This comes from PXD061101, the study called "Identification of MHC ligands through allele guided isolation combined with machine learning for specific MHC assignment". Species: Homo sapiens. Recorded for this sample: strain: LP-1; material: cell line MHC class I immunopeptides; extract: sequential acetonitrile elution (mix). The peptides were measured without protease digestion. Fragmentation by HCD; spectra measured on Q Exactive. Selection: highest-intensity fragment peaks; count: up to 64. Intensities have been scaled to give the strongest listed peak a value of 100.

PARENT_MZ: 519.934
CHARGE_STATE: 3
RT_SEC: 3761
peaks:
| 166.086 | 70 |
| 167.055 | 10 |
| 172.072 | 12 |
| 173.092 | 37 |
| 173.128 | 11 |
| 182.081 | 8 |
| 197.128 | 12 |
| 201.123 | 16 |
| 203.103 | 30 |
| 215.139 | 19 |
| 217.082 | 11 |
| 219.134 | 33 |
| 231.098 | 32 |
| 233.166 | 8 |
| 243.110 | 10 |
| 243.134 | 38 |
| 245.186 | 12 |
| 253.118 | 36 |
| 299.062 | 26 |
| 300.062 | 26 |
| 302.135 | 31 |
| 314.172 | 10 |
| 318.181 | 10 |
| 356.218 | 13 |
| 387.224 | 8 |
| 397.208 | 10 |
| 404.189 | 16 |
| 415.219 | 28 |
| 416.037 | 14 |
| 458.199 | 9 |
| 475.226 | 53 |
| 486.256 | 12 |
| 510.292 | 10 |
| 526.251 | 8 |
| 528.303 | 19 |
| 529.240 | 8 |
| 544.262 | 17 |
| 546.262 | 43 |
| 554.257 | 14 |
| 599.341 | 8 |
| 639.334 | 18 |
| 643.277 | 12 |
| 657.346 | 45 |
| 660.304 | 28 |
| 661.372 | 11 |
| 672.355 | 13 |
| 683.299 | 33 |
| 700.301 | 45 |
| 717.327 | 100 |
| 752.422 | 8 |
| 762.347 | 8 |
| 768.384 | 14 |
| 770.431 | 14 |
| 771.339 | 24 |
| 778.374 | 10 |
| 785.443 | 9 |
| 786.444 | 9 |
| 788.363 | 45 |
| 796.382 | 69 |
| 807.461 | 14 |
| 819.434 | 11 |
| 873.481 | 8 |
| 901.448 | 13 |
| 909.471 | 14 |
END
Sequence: TAEILELAGNAARDN
Estimated confidence: 99%
Chemical formula: C64H108N20O25
Calculated monoisotopic mass: 1556.7794 Da
Matched intensity: 53%
Bonds covered: 11 of 14
Measured neutral mass: 1556.780 Da
Order taken from the database: T1-A2, R13-N15
What each peak is:
172.072 internal-GN
173.092 b2
215.139 internal-EI-28
243.110 internal-AGN
243.134 internal-EI
302.135 b3
314.172 internal-AEI
356.218 internal-EIL
387.224 a4
397.208 b4-18
404.189 y3
415.219 b4
458.199 y4-17
475.226 y4
510.292 b5-18
528.303 b5
529.240 y5-17
546.262 y5
639.334 b6-18
643.277 y6-17
657.346 b6
660.304 y6
700.301 y7-17
717.327 y7
752.422 b7-18
770.431 b7
771.339 y8-17
788.363 y8
901.448 y9